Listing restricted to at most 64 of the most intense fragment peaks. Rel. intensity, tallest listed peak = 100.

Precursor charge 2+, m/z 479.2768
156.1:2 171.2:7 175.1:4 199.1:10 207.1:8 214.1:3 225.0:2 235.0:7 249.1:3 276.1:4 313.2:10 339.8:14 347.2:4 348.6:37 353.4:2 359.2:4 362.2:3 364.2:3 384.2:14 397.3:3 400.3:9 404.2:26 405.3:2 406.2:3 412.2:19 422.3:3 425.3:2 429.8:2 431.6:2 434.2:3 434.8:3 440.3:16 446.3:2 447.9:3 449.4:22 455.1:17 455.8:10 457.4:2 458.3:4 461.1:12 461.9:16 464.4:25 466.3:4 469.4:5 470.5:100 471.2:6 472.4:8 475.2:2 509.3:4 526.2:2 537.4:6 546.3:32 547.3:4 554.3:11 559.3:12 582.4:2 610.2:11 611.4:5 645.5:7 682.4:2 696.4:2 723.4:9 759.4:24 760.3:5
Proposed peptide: VVNVAAGATR (firm, 99%)
Formula: C40H72N14O13 | Intensity explained: 48% | Bond coverage: 8 of 9 | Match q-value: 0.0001 | Protein: Uncharacterized protein (Tb04.5E12.590, Q580C5) | Precursor neutral mass: 956.539 Da
Labelled peaks: 171.2 [a2]; 175.1 [y1]; 199.1 [b2]; 276.1 [y2]; 313.2 [b3]; 347.2 [y3]; 384.2 [a4]; 404.2 [y4]; 405.3 [y4 iso1]; 412.2 [b4]; 458.3 [y5-NH3]; 466.3 [b5-NH3]; 470.5 [parent-H2O++]; 475.2 [y5]; 537.4 [b6-NH3]; 546.3 [y6]; 547.3 [y6 iso1]; 554.3 [b6]; 682.4 [b8]; 759.4 [y8]; 760.3 [y8 iso1]

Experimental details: Species: Trypanosoma brucei brucei TREU927. Experimental condition: strain: TREU927; material: affinity-purified mitoribosomal small subunit assembly intermediate. Protease used: trypsin. The instrument was LTQ Orbitrap Elite. Fragment masses are of low resolution, good to about 0.5 m/z.